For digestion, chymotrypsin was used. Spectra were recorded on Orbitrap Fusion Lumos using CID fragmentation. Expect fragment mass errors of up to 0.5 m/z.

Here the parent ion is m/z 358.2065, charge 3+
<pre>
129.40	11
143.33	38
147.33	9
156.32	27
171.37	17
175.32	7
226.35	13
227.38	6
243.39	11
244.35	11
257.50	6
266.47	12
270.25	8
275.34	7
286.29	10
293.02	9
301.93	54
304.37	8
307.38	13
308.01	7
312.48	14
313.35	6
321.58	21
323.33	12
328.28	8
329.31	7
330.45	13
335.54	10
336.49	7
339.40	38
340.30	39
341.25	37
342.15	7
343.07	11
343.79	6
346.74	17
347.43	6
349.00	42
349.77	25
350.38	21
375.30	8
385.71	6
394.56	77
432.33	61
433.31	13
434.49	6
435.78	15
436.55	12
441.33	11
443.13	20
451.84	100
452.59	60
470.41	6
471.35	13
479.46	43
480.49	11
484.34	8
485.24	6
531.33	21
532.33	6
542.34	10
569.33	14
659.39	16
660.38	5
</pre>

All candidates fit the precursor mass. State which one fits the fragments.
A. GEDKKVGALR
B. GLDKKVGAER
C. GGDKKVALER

Answer: B
b and y ions matched in the spectrum: 3 for A, 16 for B and 8 for C.

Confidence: 0.99
Fragment ions: 175.32: y1 +R; 304.37: y2 +E; 375.30: y3 +A; 432.33: y4 +G; 531.33: y5 +V; 266.47: y5^2; 659.39: y6 +K; 330.45: y6^2; 394.56: y7^2 +K; 451.84: y8^2 +D; 301.93: y8^3; 339.40: y9^3 +L; 171.37: b2 +GL; 286.29: b3 +D; 542.34: b5 +KK; 143.33: a2; 321.58: b6^2 or y6-H2O^2; 433.31: y4+i; 532.33: y5+i; 660.38: y6+i